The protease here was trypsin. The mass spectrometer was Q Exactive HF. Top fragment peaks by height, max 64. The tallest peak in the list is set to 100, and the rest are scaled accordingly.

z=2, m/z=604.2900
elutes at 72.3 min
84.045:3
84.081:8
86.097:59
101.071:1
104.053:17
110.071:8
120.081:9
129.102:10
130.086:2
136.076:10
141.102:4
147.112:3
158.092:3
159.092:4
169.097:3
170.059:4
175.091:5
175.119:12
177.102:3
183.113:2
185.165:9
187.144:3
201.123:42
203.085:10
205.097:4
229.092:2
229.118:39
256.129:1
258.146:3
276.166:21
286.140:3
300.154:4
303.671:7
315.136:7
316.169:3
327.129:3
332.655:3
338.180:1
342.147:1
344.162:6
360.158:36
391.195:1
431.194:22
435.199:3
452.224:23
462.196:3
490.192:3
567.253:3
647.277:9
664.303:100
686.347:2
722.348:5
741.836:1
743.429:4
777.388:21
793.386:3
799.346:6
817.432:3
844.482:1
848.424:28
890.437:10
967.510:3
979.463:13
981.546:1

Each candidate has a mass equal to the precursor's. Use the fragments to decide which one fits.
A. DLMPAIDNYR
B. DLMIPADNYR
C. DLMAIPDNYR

C, peptide DLMAIPDNYR. The b and y ions that match come to 8 for A, 8 for B and 12 for C.

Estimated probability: 0.99
Annotation:
86.097	imm L/I
104.053	imm M
136.076	imm Y
158.092	y1-17
175.091	internal MA-28
175.119	y1
201.123	a2
203.085	internal MA
229.118	b2
316.169	internal LMA
327.129	internal PDN
332.655	y5^2+
338.180	y2
342.147	b3-18
360.158	b3
431.194	b4
435.199	y3-17
452.224	y3
490.192	internal PDNY
567.253	y4
647.277	y5-17
664.303	y5
777.388	y6
848.424	y7
979.463	y8
Looks chimeric with: GFIPASMIDTR (2+), giving b2 205.097, y2 276.166, y3 391.195, y6 722.348, y7 793.386, y8 890.437